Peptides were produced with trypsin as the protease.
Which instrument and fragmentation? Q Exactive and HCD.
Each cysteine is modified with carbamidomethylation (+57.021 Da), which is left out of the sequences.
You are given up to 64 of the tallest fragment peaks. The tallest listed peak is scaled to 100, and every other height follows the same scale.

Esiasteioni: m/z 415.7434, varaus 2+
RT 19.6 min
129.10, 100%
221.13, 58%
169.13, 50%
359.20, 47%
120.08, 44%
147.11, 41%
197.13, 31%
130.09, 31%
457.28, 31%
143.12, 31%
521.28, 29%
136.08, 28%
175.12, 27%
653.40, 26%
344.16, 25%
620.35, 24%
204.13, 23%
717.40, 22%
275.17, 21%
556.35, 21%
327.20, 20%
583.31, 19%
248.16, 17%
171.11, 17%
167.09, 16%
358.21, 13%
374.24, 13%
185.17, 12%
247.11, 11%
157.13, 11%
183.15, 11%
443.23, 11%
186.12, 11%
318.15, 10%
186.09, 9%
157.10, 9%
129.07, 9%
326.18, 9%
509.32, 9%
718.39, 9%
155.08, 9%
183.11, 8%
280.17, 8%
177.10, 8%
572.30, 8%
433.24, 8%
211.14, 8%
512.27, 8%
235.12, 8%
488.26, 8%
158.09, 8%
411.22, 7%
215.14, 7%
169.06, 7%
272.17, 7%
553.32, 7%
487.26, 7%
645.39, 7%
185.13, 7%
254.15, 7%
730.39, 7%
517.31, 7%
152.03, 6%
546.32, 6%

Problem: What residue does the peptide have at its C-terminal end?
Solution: Lysine, symbol K.

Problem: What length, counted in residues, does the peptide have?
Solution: Peptide length = 8 residues.

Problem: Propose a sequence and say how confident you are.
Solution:
- IPVM(+15.99)VAGK	99%

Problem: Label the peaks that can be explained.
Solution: y1-H2O = 129.10 | y1-NH3 = 130.09 | y1 = 147.11 | a2 = 183.15 | y2-H2O = 186.12 | y2 = 204.13 | b2 = 211.14 | y3 = 275.17 | M(+15.99)VA internal = 318.15 | y7-CH4SO 2+ = 327.20 | PVM(+15.99) internal = 344.16 | y7 2+ = 359.20 | y4 = 374.24 | PVM(+15.99)V internal = 443.23 | y5-CH4SO = 457.28 | y5 = 521.28 | y6-CH4SO = 556.35 | y6 = 620.35 | y7-CH4SO = 653.40 | y7 = 717.40

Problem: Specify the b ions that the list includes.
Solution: b2.

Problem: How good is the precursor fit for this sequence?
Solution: Theoretical m/z = 415.7439, thus error = -1.1 ppm.